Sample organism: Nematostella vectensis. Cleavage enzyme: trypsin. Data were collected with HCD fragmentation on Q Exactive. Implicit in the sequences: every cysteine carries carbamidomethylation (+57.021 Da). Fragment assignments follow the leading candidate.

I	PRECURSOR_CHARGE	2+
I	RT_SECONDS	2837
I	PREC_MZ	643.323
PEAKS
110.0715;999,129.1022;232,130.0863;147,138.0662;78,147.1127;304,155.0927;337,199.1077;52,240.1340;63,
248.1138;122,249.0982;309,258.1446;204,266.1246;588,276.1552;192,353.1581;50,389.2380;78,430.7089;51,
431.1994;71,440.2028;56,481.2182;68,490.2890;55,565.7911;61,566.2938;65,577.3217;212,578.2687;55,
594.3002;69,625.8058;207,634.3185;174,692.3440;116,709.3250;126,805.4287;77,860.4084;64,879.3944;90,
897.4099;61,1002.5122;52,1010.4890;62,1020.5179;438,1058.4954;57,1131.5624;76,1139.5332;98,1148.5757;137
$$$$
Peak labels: 147.1127 -> y1 | 276.1552 -> y2 | 389.2380 -> y3 | 490.2890 -> y4 | 577.3217 -> y5 | 692.3440 -> y6 | 805.4287 -> y7 | 1020.5179 -> y9 | 1148.5757 -> y10 | 266.1246 -> b2 | 353.1581 -> b3 | 481.2182 -> b4 | 594.3002 -> b5 | 709.3250 -> b6 | 897.4099 -> b8 | 1010.4890 -> b9 | 1139.5332 -> b10 | 129.1022 -> y1-H2O | 130.0863 -> y1-NH3 | 258.1446 -> y2-H2O | 1002.5122 -> y9-H2O | 1131.5624 -> y10-NH3 | 565.7911 -> y10-H2O++ | 248.1138 -> b2-H2O | 249.0982 -> b2-NH3 | 879.3944 -> b8-H2O | 440.2028 -> b8-H2O++ | 634.3185 -> prec-H2O++ | 110.0715 -> imm(H) | 566.2938 -> y10-H2O++ M+1
ID: HQSQIDSTLEK, probability 99%
Calculated mass: 1284.6310 Da
Bonds covered: 10 of 10
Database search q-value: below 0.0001
Protein: Receptor expression-enhancing protein (NEMVEDRAFT_v1g231023, A7SW66)
Neutral mass: 1284.631 Da
Stretches of unproven order: none